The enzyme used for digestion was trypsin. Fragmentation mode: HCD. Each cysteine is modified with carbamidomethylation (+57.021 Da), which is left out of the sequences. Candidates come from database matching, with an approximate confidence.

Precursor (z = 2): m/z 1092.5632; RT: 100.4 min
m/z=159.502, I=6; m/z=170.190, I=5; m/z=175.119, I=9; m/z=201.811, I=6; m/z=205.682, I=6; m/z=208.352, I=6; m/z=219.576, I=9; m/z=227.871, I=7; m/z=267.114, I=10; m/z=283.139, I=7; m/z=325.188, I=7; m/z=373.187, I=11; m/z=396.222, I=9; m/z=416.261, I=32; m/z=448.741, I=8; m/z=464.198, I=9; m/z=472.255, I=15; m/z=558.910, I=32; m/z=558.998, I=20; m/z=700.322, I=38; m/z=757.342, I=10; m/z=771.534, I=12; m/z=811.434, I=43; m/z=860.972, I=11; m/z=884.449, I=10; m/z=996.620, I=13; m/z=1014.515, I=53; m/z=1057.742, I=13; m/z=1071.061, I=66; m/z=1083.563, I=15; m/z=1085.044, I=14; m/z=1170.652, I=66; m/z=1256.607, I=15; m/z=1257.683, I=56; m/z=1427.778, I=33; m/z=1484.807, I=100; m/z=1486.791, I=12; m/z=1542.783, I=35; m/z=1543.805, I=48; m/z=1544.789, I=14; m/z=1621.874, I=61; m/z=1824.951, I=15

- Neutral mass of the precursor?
  The expression (m/z − 1.00728) × 2 evaluates to 2183.112 Da.

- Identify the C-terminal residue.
  Arginine [R].

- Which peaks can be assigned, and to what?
  175.119: y1, 416.261: y3, 1170.652: y10, 1257.683: y11, 1427.778: y13, 1484.807: y14, 1621.874: y15, 811.434: y15++, 860.972: y16++, 1014.515: y18++, 464.198: b3, 700.322: b5, 757.342: b6, 1083.563: precursor-H2O++

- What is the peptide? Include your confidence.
  1. [+43.0058]-IFCVHGGLSPSIQTLDQIR, confident, 99%

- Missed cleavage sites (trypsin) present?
  Zero.

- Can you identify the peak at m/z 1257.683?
  For m/z 1257.683, the assignment is y11: the last 11 residues (SPSIQTLDQIR), charge 1+.

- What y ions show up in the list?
  y1, y3, y10, y11, y13, y14, y15, y16 and y18.